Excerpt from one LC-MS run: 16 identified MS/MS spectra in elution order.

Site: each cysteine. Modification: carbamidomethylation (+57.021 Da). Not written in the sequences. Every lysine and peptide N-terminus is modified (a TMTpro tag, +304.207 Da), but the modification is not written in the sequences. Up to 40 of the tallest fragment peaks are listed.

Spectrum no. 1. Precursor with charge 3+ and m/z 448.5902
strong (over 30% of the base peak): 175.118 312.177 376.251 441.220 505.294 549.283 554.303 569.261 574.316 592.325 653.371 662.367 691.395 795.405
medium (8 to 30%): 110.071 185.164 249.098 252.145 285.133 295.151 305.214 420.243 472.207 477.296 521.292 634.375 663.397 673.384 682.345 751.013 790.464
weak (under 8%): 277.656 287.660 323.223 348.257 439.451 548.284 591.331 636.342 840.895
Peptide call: AESVVLEHR (confidence 0.99)
Marked peaks: 110.071 -> imm H | 175.118 -> y1 | 277.656 -> y4^2 | 295.151 -> y2-NH3 | 305.214 -> whole tag | 312.177 -> y2 | 348.257 -> a1 | 376.251 -> b1 | 420.243 -> y7^2 | 441.220 -> y3 | 477.296 -> a2 | 505.294 -> b2 | 554.303 -> y4 | 574.316 -> b3-H2O | 592.325 -> b3 | 636.342 -> y5-NH3 | 653.371 -> y5 | 663.397 -> a4 | 673.384 -> b4-H2O | 691.395 -> b4 | 790.464 -> b5

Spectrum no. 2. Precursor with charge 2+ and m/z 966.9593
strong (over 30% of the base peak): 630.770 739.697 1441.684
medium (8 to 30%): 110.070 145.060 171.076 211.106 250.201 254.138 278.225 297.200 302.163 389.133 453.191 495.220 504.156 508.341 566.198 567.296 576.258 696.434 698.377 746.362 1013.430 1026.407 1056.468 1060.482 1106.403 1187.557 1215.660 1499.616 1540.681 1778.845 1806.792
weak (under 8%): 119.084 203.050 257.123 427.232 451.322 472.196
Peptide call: YYDSGEDTSCK (confidence 0.90)
Marked peaks: 451.322 -> y1 | 698.377 -> y3 | 746.362 -> b3 | 1187.557 -> y8

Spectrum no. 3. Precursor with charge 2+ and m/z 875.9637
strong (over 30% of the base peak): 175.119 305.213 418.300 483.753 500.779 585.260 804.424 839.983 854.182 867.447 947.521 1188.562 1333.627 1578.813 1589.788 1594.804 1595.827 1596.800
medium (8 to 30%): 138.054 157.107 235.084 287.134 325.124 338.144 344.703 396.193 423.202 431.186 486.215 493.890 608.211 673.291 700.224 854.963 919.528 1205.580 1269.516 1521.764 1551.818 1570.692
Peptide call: IQGSAGEIATSQER (confidence 0.90)
Marked peaks: 157.107 -> y1-H2O | 175.119 -> y1 | 287.134 -> y2-NH3 | 305.213 -> whole tag | 418.300 -> b1 | 804.424 -> y7 | 867.447 -> precursor-NH3^2 | 947.521 -> b7 | 1188.562 -> y12-NH3 | 1205.580 -> y12 | 1333.627 -> y13

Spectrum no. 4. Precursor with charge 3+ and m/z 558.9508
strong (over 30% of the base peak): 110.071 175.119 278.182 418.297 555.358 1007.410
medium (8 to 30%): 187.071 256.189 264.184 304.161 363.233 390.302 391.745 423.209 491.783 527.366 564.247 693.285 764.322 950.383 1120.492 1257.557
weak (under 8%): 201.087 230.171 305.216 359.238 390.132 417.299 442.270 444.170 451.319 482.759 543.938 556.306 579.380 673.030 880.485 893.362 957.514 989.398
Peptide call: LHLGGEAEMEER (confidence 0.99)
Marked peaks: 110.071 -> imm H | 175.119 -> y1 | 187.071 -> internal-GE | 201.087 -> internal-EA | 278.182 -> b2^2 | 304.161 -> y2 | 305.216 -> whole tag | 363.233 -> b4^2 | 390.132 -> internal-EME | 390.302 -> a1 | 391.745 -> b5^2 | 418.297 -> b1 | 491.783 -> b7^2 | 527.366 -> a2 | 555.358 -> b2 | 556.306 -> b8^2 | 564.247 -> y4 | 693.285 -> y5 | 764.322 -> y6 | 893.362 -> y7 | 950.383 -> y8 | 989.398 -> y9-H2O | 1007.410 -> y9 | 1120.492 -> y10 | 1257.557 -> y11

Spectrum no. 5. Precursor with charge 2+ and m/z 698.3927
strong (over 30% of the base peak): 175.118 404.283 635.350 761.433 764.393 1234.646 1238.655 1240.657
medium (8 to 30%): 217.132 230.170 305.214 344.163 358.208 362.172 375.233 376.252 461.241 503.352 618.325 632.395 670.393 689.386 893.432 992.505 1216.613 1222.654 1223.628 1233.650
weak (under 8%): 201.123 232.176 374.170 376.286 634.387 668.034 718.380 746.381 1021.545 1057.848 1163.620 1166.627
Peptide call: VVEEPYTVR (confidence 0.99)
Marked peaks: 175.118 -> y1 | 201.123 -> internal-TV | 305.214 -> whole tag | 358.208 -> y3-NH3 | 362.172 -> internal-PYT | 375.233 -> y3 | 376.286 -> a1 | 404.283 -> b1 | 461.241 -> internal-PYTV | 503.352 -> b2 | 618.325 -> y5-NH3 | 632.395 -> b3 | 635.350 -> y5 | 689.386 -> precursor-H2O^2 | 746.381 -> y6-H2O | 761.433 -> b4 | 764.393 -> y6 | 893.432 -> y7 | 992.505 -> y8 | 1021.545 -> b6

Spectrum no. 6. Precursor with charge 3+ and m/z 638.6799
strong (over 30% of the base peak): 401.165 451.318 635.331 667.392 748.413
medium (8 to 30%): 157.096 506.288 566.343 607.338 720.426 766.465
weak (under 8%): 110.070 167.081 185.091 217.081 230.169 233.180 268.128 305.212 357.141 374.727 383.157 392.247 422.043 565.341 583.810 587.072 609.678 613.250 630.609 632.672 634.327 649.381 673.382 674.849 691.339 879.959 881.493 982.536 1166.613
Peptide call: SNEIPSTDVTDK (confidence 0.99)
Marked peaks: 157.096 -> internal-PS-CO | 167.081 -> internal-PS-H2O | 185.091 -> internal-PS | 217.081 -> internal-TD | 305.212 -> whole tag | 374.727 -> y4-H2O^2 | 392.247 -> b1 | 401.165 -> internal-PSTD | 451.318 -> y1 | 506.288 -> b2 | 566.343 -> y2 | 583.810 -> y8^2 | 607.338 -> a3 | 632.672 -> precursor-H2O^3 | 635.331 -> b3 | 649.381 -> y3-H2O | 667.392 -> y3 | 748.413 -> b4 | 766.465 -> y4 | 881.493 -> y5 | 982.536 -> y6 | 1166.613 -> y8

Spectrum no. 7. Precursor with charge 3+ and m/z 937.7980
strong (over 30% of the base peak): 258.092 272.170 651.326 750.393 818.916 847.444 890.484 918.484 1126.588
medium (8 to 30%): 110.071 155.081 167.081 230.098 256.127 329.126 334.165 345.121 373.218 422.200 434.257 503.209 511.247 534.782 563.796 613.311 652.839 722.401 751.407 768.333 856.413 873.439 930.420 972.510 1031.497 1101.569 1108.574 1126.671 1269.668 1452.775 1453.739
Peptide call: SSGDVPAPCPSPSAAPGVGSVEQTPR (confidence 0.90)
Marked peaks: 155.081 -> internal-PG | 256.127 -> internal-PSA | 258.092 -> internal-PC | 272.170 -> y2 | 329.126 -> internal-APC | 345.121 -> internal-CPS | 373.218 -> y3 | 511.247 -> internal-PSPSAA | 563.796 -> y11^2 | 651.326 -> b4 | 722.401 -> a5 | 750.393 -> b5 | 818.916 -> y17^2 | 847.444 -> b6 | 856.413 -> y8-NH3 | 873.439 -> y8 | 890.484 -> a7 | 918.484 -> b7 | 972.510 -> y9 | 1031.497 -> y21^2 | 1108.574 -> y11-H2O | 1126.588 -> y11

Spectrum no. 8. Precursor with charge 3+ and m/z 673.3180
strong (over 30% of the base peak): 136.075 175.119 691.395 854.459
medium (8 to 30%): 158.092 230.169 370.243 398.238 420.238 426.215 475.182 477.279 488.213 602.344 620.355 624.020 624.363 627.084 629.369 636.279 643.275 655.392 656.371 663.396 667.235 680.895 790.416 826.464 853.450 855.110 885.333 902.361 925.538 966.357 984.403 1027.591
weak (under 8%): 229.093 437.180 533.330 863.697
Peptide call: DLSAYVVNNADDM[Oxidation]DR (confidence 0.99)
Marked peaks: 136.075 -> imm Y | 158.092 -> y1-NH3 | 175.119 -> y1 | 229.093 -> internal-NN | 420.238 -> b1 | 437.180 -> y3 | 488.213 -> y4-CH4SO | 533.330 -> b2 | 602.344 -> b3-H2O | 620.355 -> b3 | 663.396 -> a4 | 667.235 -> y5 | 691.395 -> b4 | 826.464 -> a5 | 854.459 -> b5 | 902.361 -> y8-CH4SO | 966.357 -> y8

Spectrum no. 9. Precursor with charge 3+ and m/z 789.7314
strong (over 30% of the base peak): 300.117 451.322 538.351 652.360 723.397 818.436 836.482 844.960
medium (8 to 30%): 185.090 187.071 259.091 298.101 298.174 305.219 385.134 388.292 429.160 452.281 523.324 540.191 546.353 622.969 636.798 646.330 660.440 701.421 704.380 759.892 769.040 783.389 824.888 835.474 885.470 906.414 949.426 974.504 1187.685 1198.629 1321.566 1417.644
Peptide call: FAEALPSDEEGESYSK (confidence 0.99)
Marked peaks: 185.090 -> internal-PS | 187.071 -> internal-EG | 259.091 -> internal-EE | 298.174 -> internal-LPS | 300.117 -> internal-PSD | 429.160 -> internal-PSDE | 451.322 -> y1 | 452.281 -> b1 | 523.324 -> b2 | 538.351 -> y2 | 652.360 -> b3 | 701.421 -> y3 | 723.397 -> b4 | 836.482 -> b5 | 974.504 -> y6 | 1417.644 -> y10-NH3

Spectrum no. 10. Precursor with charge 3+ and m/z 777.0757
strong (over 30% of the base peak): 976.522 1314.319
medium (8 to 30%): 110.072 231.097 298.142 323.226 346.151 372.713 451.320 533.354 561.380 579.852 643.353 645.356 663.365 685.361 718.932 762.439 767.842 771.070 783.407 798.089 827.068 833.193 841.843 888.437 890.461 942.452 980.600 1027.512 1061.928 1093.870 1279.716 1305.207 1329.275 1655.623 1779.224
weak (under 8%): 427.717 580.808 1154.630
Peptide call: EQTVVDVTEQLGDCK (confidence 0.90)
Marked peaks: 451.320 -> y1 | 645.356 -> b3-H2O | 663.365 -> b3 | 762.439 -> b4 | 771.070 -> precursor-H2O^3 | 783.407 -> y4 | 976.522 -> b6

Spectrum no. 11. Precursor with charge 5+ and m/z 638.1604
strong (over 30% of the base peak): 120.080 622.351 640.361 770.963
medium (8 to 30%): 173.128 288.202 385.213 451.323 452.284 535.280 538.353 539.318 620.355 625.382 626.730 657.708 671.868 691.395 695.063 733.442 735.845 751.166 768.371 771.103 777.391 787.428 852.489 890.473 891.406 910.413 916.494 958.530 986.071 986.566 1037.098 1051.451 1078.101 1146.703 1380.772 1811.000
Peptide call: FSTFAGSITGPLYTHRPPITISSK (confidence 0.99)
Marked peaks: 120.080 -> imm F | 451.323 -> y1 | 452.284 -> b1 | 538.353 -> y2 | 539.318 -> b2 | 622.351 -> b3-H2O | 625.382 -> y3 | 640.361 -> b3 | 657.708 -> y15^3 | 691.395 -> y16^3 | 770.963 -> y11^2 | 787.428 -> b4 | 852.489 -> y12^2 | 986.071 -> y15^2 | 986.566 -> y15^2 M+1 | 1146.703 -> y8

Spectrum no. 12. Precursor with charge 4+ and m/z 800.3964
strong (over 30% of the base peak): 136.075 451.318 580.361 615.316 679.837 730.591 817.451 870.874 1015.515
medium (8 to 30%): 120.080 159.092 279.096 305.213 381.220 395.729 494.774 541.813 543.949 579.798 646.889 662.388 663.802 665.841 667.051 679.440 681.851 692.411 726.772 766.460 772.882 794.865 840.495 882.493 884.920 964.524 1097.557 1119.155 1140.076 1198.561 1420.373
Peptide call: LHICASDGAEWLEEATEDTSVEK (confidence 0.90)
Marked peaks: 159.092 -> imm W | 305.213 -> whole tag | 451.318 -> y1 | 579.798 -> b8^2 | 580.361 -> y2 | 615.316 -> b9^2 | 679.837 -> b10^2 | 766.460 -> y4 | 772.882 -> b11^2 | 964.524 -> y6-H2O

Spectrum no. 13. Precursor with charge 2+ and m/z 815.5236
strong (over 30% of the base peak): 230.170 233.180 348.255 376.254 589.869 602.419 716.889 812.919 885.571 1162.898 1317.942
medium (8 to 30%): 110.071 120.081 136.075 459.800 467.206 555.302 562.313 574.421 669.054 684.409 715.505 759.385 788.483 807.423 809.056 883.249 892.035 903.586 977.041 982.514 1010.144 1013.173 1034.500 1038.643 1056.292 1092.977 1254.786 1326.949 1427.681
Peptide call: ALLLSTYIK (confidence 0.95)
Marked peaks: 136.075 -> imm Y | 348.255 -> a1 | 376.254 -> b1 | 574.421 -> a3 | 602.419 -> b3 | 715.505 -> b4 | 885.571 -> b6-H2O | 903.586 -> b6 | 1254.786 -> y8

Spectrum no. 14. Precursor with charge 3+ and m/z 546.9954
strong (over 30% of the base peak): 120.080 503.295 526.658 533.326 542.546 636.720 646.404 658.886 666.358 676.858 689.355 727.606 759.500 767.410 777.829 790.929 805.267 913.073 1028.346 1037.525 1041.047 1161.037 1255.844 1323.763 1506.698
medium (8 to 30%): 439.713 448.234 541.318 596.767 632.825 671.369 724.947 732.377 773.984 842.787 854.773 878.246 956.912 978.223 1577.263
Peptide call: LDLLITYLNTR (confidence 0.99)
Marked peaks: 503.295 -> y4 | 533.326 -> b2 | 541.318 -> precursor-NH3^3 | 646.404 -> b3 | 666.358 -> y5 | 759.500 -> b4 | 767.410 -> y6

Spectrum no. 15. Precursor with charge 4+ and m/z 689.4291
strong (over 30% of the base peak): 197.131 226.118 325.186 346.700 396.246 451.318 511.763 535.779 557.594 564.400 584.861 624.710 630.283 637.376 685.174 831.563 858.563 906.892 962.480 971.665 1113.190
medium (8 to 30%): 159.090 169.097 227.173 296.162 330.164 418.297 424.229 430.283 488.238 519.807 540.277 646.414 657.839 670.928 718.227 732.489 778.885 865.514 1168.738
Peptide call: ELVLVIGTGISAAVAPQVPALK (confidence 0.90)
Marked peaks: 325.186 -> internal-PQV | 451.318 -> y1 | 564.400 -> y2 | 646.414 -> b3 | 685.174 -> precursor-NH3^4 | 732.489 -> y4 | 831.563 -> y5 | 858.563 -> b5 | 971.665 -> b6 | 1168.738 -> b9-H2O

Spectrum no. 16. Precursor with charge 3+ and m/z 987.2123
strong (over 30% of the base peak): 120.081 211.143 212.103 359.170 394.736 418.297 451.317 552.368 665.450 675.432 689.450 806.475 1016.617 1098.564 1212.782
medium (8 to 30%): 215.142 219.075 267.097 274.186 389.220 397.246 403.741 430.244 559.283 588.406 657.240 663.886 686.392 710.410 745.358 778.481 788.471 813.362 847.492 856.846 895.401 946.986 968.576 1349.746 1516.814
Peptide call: LVASMPLFANADPNFVTAMLTK (confidence 0.90)
Marked peaks: 120.081 -> imm F | 211.143 -> internal-PL | 212.103 -> internal-PN | 359.170 -> internal-PNF | 418.297 -> b1 | 451.317 -> y1 | 552.368 -> y2 | 559.283 -> internal-PNFVT | 588.406 -> b3 | 665.450 -> y3 | 675.432 -> b4 | 778.481 -> y4-H2O | 788.471 -> b5-H2O | 806.475 -> b5 | 968.576 -> y6 | 1016.617 -> b7 | 1516.814 -> b12-H2O

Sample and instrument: The sample was obtained from Homo sapiens. The sample: run type: fraction series; material: spinal cord tissue; extract: high-pH reversed-phase peptide fraction; fraction: 54. Protease for the digest: trypsin. Setup: Orbitrap Astral, HCD.